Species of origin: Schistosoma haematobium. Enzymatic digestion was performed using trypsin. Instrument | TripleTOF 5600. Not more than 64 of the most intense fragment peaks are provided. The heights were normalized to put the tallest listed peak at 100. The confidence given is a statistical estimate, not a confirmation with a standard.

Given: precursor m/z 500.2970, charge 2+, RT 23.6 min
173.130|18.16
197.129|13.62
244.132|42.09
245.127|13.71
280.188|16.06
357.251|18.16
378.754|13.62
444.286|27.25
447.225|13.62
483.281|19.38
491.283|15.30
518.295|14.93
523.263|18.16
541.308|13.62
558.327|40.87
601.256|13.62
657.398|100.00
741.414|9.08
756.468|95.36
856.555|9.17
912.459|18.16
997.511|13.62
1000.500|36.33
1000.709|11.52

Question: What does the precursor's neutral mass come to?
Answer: Take the m/z, subtract 1.00728, multiply what remains by 2, and you get 998.579 Da.

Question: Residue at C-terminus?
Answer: Lysine (K).

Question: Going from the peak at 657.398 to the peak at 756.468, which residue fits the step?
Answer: Difference 99.070, in line with valine (V) (residue mass 99.068).

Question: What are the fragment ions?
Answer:
357.251	y3 +PLK
444.286	y4 +S
558.327	y5 +N
657.398	y6 +V
756.468	y7 +V
244.132	b3 +SGV
541.308	y5-NH3

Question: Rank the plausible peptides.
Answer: SGVVVNSPLK
Confidence: 99%

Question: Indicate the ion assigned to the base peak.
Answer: m/z 657.398 = y6; the last 6 residues (VNSPLK), charge 1+.

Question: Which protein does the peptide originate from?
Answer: Glycerol-3-phosphate dehydrogenase (GPD2_1, A0A094ZVZ1), residues 709 to 718.

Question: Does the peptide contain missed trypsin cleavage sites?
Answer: No missed sites.

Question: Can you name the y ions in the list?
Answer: y3, y4, y5, y6 and y7.